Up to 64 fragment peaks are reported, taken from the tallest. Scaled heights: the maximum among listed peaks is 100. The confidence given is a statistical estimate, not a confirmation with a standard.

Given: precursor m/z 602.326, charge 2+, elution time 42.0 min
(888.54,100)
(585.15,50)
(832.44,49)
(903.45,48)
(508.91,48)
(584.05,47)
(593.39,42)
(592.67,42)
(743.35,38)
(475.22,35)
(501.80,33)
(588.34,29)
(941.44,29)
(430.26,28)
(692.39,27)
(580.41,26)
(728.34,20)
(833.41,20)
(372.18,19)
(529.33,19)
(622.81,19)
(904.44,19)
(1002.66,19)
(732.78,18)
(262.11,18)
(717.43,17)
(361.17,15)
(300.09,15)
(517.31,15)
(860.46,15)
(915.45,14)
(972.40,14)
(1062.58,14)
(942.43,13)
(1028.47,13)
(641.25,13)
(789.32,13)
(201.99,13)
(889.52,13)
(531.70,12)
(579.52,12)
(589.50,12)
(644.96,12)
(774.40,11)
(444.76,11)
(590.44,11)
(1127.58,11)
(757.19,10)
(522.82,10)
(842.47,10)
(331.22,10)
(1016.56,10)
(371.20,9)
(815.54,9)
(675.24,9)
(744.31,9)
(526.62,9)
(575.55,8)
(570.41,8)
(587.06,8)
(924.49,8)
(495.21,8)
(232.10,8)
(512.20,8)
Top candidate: SNNPVYVVVGR (near certain, 99%)
Calculated mass: 1202.6408 Da | Bonds covered: 7 of 10 | Protein: Probable cobalt-precorrin-6B C(15)-methyltransferase (decarboxylating) (cbiT, A0A6C0UQV2) | Location: 168-178 | Species: Haloferax volcanii | Order taken from the database: S1-N2, P4-V5, G10-R11
Matched peaks: 201.99 is b(2), 232.10 is y(2), 331.22 is y(3), 430.26 is y(4), 444.76 is y(8)++, 495.21 is b(5)-NH3, 501.80 is y(9)++, 512.20 is b(5), 529.33 is y(5), 593.39 is parent-H2O++, 675.24 is b(6), 692.39 is y(6), 774.40 is b(7), 888.54 is y(8), 889.52 is y(8) M+1, 972.40 is b(9), 1002.66 is y(9)

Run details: The sample comes from Haloferax volcanii. The sample: strain: H66; genotype: wild type; material: cells; extract: cytosolic fraction; medium: Hv-Ca medium with uracil; time: exponential phase (OD650 0.6-0.74). Proteolysis was carried out with trypsin. Acquisition details: instrument LTQ Orbitrap Velos, fragmentation CID. Fragment m/z values are accurate only to about 0.5.